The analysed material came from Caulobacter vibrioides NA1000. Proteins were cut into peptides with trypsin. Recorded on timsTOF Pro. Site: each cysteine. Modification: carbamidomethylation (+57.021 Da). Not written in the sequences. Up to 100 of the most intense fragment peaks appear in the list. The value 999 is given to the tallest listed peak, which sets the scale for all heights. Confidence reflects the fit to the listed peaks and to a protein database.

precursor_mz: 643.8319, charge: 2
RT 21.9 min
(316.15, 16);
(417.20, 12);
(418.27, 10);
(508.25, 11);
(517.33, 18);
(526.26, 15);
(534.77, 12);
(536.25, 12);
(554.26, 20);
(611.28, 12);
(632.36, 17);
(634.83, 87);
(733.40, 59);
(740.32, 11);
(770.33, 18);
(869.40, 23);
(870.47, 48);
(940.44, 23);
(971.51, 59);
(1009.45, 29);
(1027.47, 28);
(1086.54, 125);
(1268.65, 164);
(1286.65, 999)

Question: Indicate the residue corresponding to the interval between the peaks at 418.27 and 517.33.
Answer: gap=99.06; residue=valine (V); residue mass=99.07

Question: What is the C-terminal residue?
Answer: Lysine [K].

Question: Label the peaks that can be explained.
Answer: y4 (418.27), y5 (517.33), y6 (632.36), y7 (733.40), y8 (870.47), y9 (971.51), y10 (1086.54), b3 (316.15), b4 (417.20), b5 (554.26), b7 (770.33), b8 (869.40), b9 (940.44), b10 (1027.47), y10-18(2+) (534.77), b5-18 (536.25), b10-18 (1009.45), a5 (526.26), precursor-18(2+) (634.83), precursor (1286.65)

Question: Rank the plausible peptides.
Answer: SLDTHTDVASIK (near certain, 99%)